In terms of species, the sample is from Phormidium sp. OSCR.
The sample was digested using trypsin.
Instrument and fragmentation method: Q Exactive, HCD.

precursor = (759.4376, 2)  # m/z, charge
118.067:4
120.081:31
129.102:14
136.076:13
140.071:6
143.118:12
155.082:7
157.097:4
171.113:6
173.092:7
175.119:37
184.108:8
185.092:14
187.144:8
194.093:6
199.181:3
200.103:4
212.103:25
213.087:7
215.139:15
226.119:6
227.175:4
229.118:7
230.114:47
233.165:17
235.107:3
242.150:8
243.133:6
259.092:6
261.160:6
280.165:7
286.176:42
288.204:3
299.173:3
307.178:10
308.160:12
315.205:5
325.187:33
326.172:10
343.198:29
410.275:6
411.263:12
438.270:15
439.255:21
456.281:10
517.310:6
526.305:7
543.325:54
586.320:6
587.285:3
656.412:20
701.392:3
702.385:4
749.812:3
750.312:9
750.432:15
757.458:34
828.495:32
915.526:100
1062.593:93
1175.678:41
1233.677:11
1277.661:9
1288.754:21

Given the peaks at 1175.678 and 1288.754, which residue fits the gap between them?
The gap amounts to 113.076; the matching residue is leucine or isoleucine (L/I) at residue mass 113.084.

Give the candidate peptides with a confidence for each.
1) QTLLFSATLPSAIR (prob. 99%)

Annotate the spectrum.
immonium F = 120.081; int(AT-H2O) = 155.082; int(PS-CO) = 157.097; int(AT) = 173.092; y1+ = 175.119; int(PS) = 185.092; int(TL-CO) = 187.144; int(LL-CO) = 199.181; b2-H2O+ = 212.103; b2-NH3+ = 213.087; int(TL) = 215.139; int(LL) = 227.175; b2+ = 230.114; int(LF-CO) = 233.165; int(FS) = 235.107; int(LF) = 261.160; int(ATL) = 286.176; y2+ = 288.204; a3+ = 315.205; b3-H2O+ = 325.187; b3-NH3+ = 326.172; b3+ = 343.198; b4-H2O+ = 438.270; b4-NH3+ = 439.255; b4+ = 456.281; y5+ = 543.325; b5-NH3+ = 586.320; y6+ = 656.412; p-H2O++ = 750.432; y7+ = 757.458; y8+ = 828.495; y9+ = 915.526; y10+ = 1062.593; y11+ = 1175.678; y12+ = 1288.754

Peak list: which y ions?
y1, y2, y5, y6, y7, y8, y9, y10, y11 and y12.

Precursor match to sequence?
Error -0.4 ppm vs. calculated m/z 759.4379.

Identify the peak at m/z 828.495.
Peak m/z 828.495 -> y8+: the last 8 residues (ATLPSAIR), charge 1+.

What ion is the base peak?
That's y9+ at m/z 915.526, in other words the last 9 residues (SATLPSAIR), charge 1+.